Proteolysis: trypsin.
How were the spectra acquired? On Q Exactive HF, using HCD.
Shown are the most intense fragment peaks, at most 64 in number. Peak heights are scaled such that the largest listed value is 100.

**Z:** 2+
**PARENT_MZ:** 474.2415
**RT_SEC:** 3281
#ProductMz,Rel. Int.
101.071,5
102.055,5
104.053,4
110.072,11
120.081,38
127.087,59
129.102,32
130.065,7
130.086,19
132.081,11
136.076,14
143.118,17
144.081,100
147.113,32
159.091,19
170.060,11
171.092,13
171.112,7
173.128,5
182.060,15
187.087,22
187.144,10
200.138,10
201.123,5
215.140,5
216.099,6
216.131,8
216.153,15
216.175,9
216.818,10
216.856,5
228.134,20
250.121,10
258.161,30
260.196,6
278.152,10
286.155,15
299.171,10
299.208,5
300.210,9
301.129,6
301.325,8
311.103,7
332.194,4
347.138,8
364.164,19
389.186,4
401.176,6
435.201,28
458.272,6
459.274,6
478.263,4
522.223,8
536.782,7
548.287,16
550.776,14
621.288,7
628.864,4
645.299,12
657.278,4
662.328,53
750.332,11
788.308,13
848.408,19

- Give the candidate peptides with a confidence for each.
  VWNLANCK
Confidence: 99%

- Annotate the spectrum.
  129.102 y1-H2O
130.086 y1-NH3
147.113 y1
159.091 imm. W
250.121 y2
258.161 a2
286.155 b2
299.171 internal NLA
347.138 y3-NH3
364.164 y3
435.201 y4
548.287 y5
645.299 y6-NH3
662.328 y6
848.408 y7

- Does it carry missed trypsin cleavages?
  No.

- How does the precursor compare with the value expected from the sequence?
  Calculated m/z 474.2420 implies an error of -1.1 ppm.

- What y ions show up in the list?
  y1, y2, y3, y4, y5, y6 and y7.

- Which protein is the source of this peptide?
  Small ribosomal subunit protein RACK1 (Rack1, P68040), residues 176 to 183.